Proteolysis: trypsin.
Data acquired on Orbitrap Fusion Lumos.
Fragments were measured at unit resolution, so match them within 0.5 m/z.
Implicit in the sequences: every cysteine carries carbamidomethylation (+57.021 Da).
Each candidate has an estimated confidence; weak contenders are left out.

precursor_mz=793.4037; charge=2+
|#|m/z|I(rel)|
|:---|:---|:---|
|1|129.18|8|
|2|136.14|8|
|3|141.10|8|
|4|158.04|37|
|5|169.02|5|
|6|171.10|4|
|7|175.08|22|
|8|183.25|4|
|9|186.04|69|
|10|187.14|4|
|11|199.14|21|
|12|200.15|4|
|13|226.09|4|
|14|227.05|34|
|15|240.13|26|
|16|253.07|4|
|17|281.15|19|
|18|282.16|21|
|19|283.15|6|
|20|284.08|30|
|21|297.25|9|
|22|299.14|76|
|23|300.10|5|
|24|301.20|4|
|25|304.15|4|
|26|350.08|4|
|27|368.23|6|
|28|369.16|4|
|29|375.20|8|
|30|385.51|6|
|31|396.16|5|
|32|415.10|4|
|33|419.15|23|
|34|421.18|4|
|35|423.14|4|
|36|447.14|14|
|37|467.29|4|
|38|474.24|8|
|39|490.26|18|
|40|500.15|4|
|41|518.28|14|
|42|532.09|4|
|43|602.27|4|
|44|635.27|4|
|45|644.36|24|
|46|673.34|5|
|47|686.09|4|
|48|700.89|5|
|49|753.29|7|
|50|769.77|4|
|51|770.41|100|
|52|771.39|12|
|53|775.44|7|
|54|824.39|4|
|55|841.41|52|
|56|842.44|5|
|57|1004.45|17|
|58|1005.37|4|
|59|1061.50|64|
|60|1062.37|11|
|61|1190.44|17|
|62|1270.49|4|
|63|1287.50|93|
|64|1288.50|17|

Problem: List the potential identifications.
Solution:
1. NALPEGYAPAQVAER (99%)

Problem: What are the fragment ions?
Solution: [(770.41, "y7"), (1287.50, "y12"), (299.14, "b3"), (186.04, "b2"), (1061.50, "y10"), (841.41, "y8"), (158.04, "a2"), (644.36, "y12²⁺"), (175.08, "y1"), (282.16, "b3-NH3"), (281.15, "b3-H2O"), (1288.50, "y12 M+1"), (1190.44, "y11"), (1004.45, "y9"), (771.39, "y7 M+1"), (1062.37, "y10 M+1"), (136.14, "imm(Y)"), (375.20, "y3"), (474.24, "y4"), (753.29, "y7-NH3"), (368.23, "a4"), (842.44, "y8 M+1"), (396.16, "b4"), (700.89, "y13²⁺"), (169.02, "b2-NH3"), (673.34, "y6"), (421.18, "y8²⁺"), (1270.49, "y12-NH3"), (635.27, "y12-H2O²⁺"), (304.15, "y2"), (602.27, "y5"), (824.39, "y8-NH3"), (1005.37, "y9 M+1")]

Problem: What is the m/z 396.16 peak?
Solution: What appears at m/z 396.16 is b4, namely the first 4 residues (NALP), charge 1+.

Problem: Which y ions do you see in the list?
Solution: y1, y2, y3, y4, y5, y6, y7, y8, y9, y10, y11, y12 and y13.

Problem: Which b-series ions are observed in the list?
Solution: b2, b3 and b4.

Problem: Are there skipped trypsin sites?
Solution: There are none.